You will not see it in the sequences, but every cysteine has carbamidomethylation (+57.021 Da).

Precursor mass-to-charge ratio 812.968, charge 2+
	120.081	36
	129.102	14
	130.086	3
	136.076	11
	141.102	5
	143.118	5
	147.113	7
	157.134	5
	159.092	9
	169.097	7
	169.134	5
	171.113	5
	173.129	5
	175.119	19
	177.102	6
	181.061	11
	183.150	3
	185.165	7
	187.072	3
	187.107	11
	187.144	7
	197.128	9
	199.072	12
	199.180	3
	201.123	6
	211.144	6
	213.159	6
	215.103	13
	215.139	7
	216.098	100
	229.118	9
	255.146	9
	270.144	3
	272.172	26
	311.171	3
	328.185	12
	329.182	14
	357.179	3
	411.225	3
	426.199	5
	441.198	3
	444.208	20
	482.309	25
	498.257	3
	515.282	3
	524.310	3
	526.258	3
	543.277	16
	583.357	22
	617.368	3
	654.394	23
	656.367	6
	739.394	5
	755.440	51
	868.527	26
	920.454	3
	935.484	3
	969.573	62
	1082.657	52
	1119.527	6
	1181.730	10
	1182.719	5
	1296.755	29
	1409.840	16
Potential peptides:
  SQIDVLTLTATPIPR (confidence 99%)
Modifications: none | Theoretical neutral mass: 1623.9196 Da | Share of listed intensity explained: 79% | Bond coverage: 12 of 14 | Precursor neutral mass: 1623.921 Da | Stretches of unproven order: S1-Q2, P12-I13
Fragment ions:
175.119: y1
183.150: int. PI-CO
185.165: int. VL-CO
187.107: int. DV-CO
187.144: int. LT-CO
197.128: int. LT-H2O
199.072: b2-NH3
201.123: int. ID-CO
211.144: int. PI
213.159: int. VL
215.103: int. DV
215.139: int. LT
216.098: b2
229.118: int. ID
255.146: y2-NH3
270.144: int. ATP
272.172: y2
311.171: b3-H2O
328.185: int. IDV
329.182: b3
357.179: int. QID
426.199: b4-H2O
444.208: b4
482.309: y4
515.282: a5
543.277: b5
583.357: y5
654.394: y6
656.367: b6
739.394: b7-H2O
755.440: y7
868.527: y8
969.573: y9
1082.657: y10
1181.730: y11
1296.755: y12
1409.840: y13

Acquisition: The sample originates from Myxococcus xanthus DK 1622. Recorded for this sample: strain: DK1622 derivative. Digestion enzyme: trypsin. Instrument of acquisition: Q Exactive.